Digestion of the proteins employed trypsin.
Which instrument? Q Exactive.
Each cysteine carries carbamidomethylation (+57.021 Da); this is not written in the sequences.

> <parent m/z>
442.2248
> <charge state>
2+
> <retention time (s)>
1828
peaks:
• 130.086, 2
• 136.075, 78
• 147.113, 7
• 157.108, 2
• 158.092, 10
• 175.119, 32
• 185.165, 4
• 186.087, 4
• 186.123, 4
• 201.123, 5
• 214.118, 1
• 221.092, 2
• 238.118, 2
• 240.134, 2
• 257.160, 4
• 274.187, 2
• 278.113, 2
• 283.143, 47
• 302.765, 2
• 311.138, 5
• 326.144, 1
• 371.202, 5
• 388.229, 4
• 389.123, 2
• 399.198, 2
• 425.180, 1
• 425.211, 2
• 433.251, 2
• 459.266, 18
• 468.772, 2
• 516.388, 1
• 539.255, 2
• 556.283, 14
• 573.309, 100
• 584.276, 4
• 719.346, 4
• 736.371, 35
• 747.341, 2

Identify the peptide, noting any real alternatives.
* FYNANVR, 99%

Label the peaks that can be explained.
573.31  y5
136.08  immonium Y
283.14  a2
736.37  y6
175.12  y1
459.27  y4
556.28  y5-NH3
158.09  y1-NH3
311.14  b2
371.20  y3-NH3
719.35  y6-NH3
186.09  internal-NA
388.23  y3
186.12  internal-NV-CO
257.16  y2-NH3
274.19  y2
157.11  y1-H2O
278.11  internal-YN
399.20  internal-NANV
425.18  b3
214.12  internal-NV

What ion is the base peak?
The peak at m/z 573.309 comes from y5, that is, the last 5 residues (NANVR), charge 1+.

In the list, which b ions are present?
b2 and b3.

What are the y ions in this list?
y1, y2, y3, y4, y5 and y6.

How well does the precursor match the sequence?
The calculated value is m/z 442.2247, and the resulting error is +0.3 ppm.